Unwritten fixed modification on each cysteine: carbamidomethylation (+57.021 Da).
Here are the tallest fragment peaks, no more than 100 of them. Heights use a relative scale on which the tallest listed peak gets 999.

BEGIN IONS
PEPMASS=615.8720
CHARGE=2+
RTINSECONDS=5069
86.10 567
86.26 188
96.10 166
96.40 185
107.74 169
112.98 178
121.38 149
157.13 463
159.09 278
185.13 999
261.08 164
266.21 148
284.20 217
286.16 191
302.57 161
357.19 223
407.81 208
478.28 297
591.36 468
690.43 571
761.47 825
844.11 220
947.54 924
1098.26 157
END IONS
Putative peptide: ALVWAVLFVGR
Reliability: 0.99
Molecular formula: C61H95N15O12 | Theoretical neutral mass: 1229.7285 Da | Mass error: +0.8 ppm | Backbone bonds with an ion: 6 of 10 | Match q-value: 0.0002 | Protein match: Nephrocystin 3-like N-terminal domain-containing protein (ASPBRDRAFT_211648, A0A1L9U3L0) | Protein positions: 111-121 | Measured neutral mass: 1229.729 Da
Annotation:
* 86.10 = immonium L/I
* 157.13 = a2
* 159.09 = immonium W
* 185.13 = b2
* 284.20 = b3
* 286.16 = internal VW
* 478.28 = y4
* 591.36 = y5
* 690.43 = y6
* 761.47 = y7
* 947.54 = y8

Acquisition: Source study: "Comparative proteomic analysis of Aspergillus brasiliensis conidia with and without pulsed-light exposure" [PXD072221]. Species of origin: Aspergillus brasiliensis CBS 101740. Conditions of this sample: strain: CBS 101740; material: conidia; treatment: pulsed light; dose: 1.24 J/cm2. Proteins were proteolysed with trypsin. The mass spectrometer used for acquisition was Q Exactive HF.